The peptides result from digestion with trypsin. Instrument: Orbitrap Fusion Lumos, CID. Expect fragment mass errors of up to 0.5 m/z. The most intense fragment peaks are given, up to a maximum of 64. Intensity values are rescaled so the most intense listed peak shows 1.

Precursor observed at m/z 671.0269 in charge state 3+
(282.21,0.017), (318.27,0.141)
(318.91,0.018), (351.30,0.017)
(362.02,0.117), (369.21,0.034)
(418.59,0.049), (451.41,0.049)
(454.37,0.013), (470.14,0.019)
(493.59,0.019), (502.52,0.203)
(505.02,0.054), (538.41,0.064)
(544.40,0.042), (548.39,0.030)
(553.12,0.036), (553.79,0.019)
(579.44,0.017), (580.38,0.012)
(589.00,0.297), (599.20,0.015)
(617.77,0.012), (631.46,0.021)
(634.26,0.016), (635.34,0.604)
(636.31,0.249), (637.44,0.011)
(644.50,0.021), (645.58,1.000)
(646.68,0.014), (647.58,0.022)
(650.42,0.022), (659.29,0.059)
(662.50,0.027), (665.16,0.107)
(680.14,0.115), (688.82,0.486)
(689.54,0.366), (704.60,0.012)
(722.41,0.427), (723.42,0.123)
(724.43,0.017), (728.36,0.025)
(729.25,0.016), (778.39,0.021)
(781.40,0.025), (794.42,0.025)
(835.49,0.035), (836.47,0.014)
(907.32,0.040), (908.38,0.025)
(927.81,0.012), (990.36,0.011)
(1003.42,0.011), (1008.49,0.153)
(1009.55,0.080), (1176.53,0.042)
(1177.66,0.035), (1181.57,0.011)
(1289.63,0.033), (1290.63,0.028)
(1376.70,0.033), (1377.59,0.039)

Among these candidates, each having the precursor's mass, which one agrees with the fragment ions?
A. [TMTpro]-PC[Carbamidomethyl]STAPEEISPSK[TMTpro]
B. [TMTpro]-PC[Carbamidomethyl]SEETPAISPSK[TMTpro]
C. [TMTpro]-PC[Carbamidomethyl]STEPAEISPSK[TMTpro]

Candidate B.

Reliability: near certain, 99%
Identified fragments:
451.41  y1
538.41  y2
635.34  y3
318.27  y3(2+)
722.41  y4
362.02  y4(2+)
835.49  y5
502.52  y7(2+)
778.39  b4
907.32  b5
1008.49  b6
1176.53  b8
589.00  b8(2+)
1289.63  b9
645.58  b9(2+)
1376.70  b10
688.82  b10(2+)
680.14  b10-18(2+)
728.36  b11-18(2+)
665.16  p-18(3+)
636.31  y3 isotope
723.42  y4 isotope
836.47  y5 isotope
908.38  b5 isotope
1009.55  b6 isotope
1177.66  b8 isotope
1290.63  b9 isotope